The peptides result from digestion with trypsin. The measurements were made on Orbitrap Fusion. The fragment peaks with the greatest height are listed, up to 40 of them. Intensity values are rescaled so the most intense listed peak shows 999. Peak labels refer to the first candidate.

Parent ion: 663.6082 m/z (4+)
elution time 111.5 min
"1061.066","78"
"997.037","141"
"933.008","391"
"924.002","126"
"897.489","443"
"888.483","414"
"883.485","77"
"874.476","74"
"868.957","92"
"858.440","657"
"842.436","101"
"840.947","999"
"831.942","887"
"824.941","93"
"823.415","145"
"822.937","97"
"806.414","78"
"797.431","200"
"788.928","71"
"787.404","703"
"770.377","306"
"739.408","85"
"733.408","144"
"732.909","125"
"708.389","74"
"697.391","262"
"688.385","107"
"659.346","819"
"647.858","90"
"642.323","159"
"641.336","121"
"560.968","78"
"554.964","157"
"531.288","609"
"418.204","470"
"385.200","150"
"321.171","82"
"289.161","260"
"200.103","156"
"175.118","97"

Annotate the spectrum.
| m/z | ion |
|---|---|
| 175.118 | y1 |
| 289.161 | y2 |
| 418.204 | y3 |
| 531.288 | y4 |
| 659.346 | y5 |
| 787.404 | y6 |
| 858.440 | y7 |
| 739.408 | b6 |
| 647.858 | b11²⁺ |
| 697.391 | b12²⁺ |
| 732.909 | b13²⁺ |
| 797.431 | b14²⁺ |
| 840.947 | b15²⁺ |
| 560.968 | b15³⁺ |
| 897.489 | b16²⁺ |
| 933.008 | b17²⁺ |
| 997.037 | b18²⁺ |
| 1061.066 | b19²⁺ |
| 641.336 | y5-H2O |
| 642.323 | y5-NH3 |
| 321.171 | y5-H2O²⁺ |
| 770.377 | y6-NH3 |
| 385.200 | y6-H2O²⁺ |
| 688.385 | b12-H2O²⁺ |
| 831.942 | b15-H2O²⁺ |
| 888.483 | b16-H2O²⁺ |
| 924.002 | b17-H2O²⁺ |
| 200.103 | int(AQ) |
| 733.408 | b13²⁺ M+1 |

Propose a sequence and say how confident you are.
1) EIKRPDKDAQLVAESIAQQLENR | 0.99

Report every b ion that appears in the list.
b6, b11, b12, b13, b14, b15, b16, b17, b18 and b19.

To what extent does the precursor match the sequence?
The mass error is -0.1 ppm, as the calculated m/z is 663.6082.

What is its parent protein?
Small ribosomal subunit protein uS3 (rpsC, C0CVI0, [Clostridium] asparagiforme), residues 104 to 126.

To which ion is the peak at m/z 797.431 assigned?
Assignment for m/z 797.431: b14²⁺, i.e. the first 14 residues (EIKRPDKDAQLVAE), charge 2+.